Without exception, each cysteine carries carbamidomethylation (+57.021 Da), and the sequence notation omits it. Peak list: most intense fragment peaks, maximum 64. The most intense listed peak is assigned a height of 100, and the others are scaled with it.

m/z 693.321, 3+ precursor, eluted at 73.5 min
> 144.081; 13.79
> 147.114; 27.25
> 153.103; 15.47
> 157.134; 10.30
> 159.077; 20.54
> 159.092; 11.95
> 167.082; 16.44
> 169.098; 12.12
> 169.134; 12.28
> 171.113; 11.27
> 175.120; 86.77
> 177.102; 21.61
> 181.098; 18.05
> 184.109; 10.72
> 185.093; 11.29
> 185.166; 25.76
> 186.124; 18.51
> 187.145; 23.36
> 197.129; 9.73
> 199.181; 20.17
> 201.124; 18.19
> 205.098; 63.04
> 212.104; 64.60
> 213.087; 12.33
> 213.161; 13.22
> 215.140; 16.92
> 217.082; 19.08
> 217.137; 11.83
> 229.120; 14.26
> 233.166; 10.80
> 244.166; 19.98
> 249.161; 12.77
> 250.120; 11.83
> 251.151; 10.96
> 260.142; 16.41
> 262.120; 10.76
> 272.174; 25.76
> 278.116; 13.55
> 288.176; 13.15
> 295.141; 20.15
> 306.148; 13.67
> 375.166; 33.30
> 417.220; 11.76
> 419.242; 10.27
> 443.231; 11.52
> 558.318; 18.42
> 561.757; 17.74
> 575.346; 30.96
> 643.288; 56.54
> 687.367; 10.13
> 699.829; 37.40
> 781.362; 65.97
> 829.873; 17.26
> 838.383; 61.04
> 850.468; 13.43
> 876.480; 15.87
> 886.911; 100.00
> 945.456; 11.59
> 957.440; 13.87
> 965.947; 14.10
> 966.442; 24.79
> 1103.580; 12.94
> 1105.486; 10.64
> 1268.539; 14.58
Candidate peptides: {"FGTPNYLYCEEEPFRR": "99%"}
Elemental formula: C94H132N24O28S; Calculated mass: 2076.9364 Da; Explained intensity: 60%; Cleavages seen: 11 of 15; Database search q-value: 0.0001; Residues whose order the peaks leave open: C9-E10, P13-R15
Explained peaks:
> 144.081; 13.79 (?)
> 147.114; 27.25 (?)
> 153.103; 15.47 (?)
> 157.134; 10.30 (?)
> 159.077; 20.54 (int(GT))
> 159.092; 11.95 (?)
> 167.082; 16.44 (?)
> 169.098; 12.12 (?)
> 169.134; 12.28 (?)
> 171.113; 11.27 (?)
> 175.120; 86.77 (y1)
> 177.102; 21.61 (a2)
> 181.098; 18.05 (?)
> 184.109; 10.72 (int(PN-CO))
> 185.093; 11.29 (?)
> 185.166; 25.76 (?)
> 186.124; 18.51 (?)
> 187.145; 23.36 (?)
> 197.129; 9.73 (?)
> 199.181; 20.17 (?)
> 201.124; 18.19 (?)
> 205.098; 63.04 (b2)
> 212.104; 64.60 (int(PN))
> 213.087; 12.33 (?)
> 213.161; 13.22 (?)
> 215.140; 16.92 (?)
> 217.082; 19.08 (?)
> 217.137; 11.83 (?)
> 229.120; 14.26 (?)
> 233.166; 10.80 (?)
> 244.166; 19.98 (?)
> 249.161; 12.77 (?)
> 250.120; 11.83 (int(NY-CO))
> 251.151; 10.96 (?)
> 260.142; 16.41 (?)
> 262.120; 10.76 (?)
> 272.174; 25.76 (?)
> 278.116; 13.55 (int(NY))
> 288.176; 13.15 (y4++)
> 295.141; 20.15 (?)
> 306.148; 13.67 (b3)
> 375.166; 33.30 (int(PNY))
> 417.220; 11.76 (y6++)
> 419.242; 10.27 (?)
> 443.231; 11.52 (?)
> 558.318; 18.42 (y4-NH3)
> 561.757; 17.74 (y8++)
> 575.346; 30.96 (y4)
> 643.288; 56.54 (y9++)
> 687.367; 10.13 (y5-NH3)
> 699.829; 37.40 (y10++)
> 781.362; 65.97 (y11++)
> 829.873; 17.26 (y12-NH3++)
> 838.383; 61.04 (y12++)
> 850.468; 13.43 (?)
> 876.480; 15.87 (?)
> 886.911; 100.00 (y13++)
> 945.456; 11.59 (?)
> 957.440; 13.87 (y15-NH3++)
> 965.947; 14.10 (y15++)
> 966.442; 24.79 (y15++ isotope)
> 1103.580; 12.94 (?)
> 1105.486; 10.64 (y8-NH3)
> 1268.539; 14.58 (y9-NH3)

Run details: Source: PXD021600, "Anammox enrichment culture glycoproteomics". Organisms in this study: Candidatus Kuenenia stuttgartensis and Candidatus Brocadia sapporoensis. Enzyme used for proteolysis: trypsin. Fragment spectra were generated by HCD and measured on Q Exactive.